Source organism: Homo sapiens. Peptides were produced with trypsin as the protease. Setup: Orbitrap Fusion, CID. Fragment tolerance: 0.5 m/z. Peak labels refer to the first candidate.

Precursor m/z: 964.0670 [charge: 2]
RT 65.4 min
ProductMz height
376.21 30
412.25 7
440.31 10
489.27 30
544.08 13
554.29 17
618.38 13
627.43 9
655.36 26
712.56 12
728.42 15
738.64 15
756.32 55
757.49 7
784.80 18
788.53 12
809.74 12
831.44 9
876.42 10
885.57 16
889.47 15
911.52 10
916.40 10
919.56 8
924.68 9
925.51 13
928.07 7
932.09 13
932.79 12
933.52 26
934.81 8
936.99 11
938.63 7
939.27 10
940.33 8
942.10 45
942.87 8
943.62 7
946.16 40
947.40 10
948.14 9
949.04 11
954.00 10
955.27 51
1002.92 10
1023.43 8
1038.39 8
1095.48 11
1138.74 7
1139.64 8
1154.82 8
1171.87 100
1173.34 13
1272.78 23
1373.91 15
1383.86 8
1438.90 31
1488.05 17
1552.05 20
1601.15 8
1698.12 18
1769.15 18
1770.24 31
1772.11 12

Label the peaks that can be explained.
376.21	y1
489.27	y2
618.38	y3
788.53	y4
889.47	y5
1171.87	y8
1272.78	y9
1373.91	y10
1488.05	y11
1601.15	y12
440.31	b2
554.29	b3
655.36	b4
756.32	b5
1038.39	b8
1139.64	b9
1438.90	b11
1552.05	b12
943.62	y6-NH3
1154.82	y8-NH3
412.25	a2
627.43	a4
728.42	a5
955.27	precursor-H2O++
757.49	b5 isotope

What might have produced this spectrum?
- [TMT6plex]-PLNTTPNATK[Acetyl]EIK[TMT6plex] (99%)

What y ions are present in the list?
y1, y2, y3, y4, y5, y8, y9, y10, y11 and y12.